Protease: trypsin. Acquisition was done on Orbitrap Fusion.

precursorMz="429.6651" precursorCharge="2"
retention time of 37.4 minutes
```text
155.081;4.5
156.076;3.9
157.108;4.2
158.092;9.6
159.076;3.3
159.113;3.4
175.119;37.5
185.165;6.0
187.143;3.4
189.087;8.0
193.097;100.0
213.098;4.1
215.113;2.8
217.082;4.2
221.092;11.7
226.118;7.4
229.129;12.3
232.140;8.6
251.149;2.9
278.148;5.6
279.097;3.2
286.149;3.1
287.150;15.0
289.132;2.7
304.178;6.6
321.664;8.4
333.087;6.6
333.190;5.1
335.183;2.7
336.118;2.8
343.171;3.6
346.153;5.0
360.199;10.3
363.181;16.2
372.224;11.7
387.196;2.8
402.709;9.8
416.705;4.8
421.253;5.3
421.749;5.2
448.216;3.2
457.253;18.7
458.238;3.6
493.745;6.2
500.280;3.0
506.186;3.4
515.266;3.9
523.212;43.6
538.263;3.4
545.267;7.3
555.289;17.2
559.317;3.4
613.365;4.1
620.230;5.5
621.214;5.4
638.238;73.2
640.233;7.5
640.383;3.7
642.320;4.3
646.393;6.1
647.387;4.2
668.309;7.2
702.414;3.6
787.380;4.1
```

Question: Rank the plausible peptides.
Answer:
1) GYDC(cam)GMR (0.99)

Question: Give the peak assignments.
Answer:
- y1, 175.12
- y3, 363.18
- y4, 523.21
- y5, 638.24
- b2, 221.09
- b3, 336.12
- y1-H2O, 157.11
- y1-NH3, 158.09
- y2-NH3, 289.13
- y3-NH3, 346.15
- y4-NH3, 506.19
- y5-H2O, 620.23
- y5-NH3, 621.21
- a2, 193.10
- internal YD, 279.10
- internal DC(cam)G, 333.09

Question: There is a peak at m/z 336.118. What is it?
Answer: What appears at m/z 336.118 is b3, namely the first 3 residues (GYD), charge 1+.

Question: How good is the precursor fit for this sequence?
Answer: The calculated value is m/z 429.6653, and the resulting error is -0.4 ppm.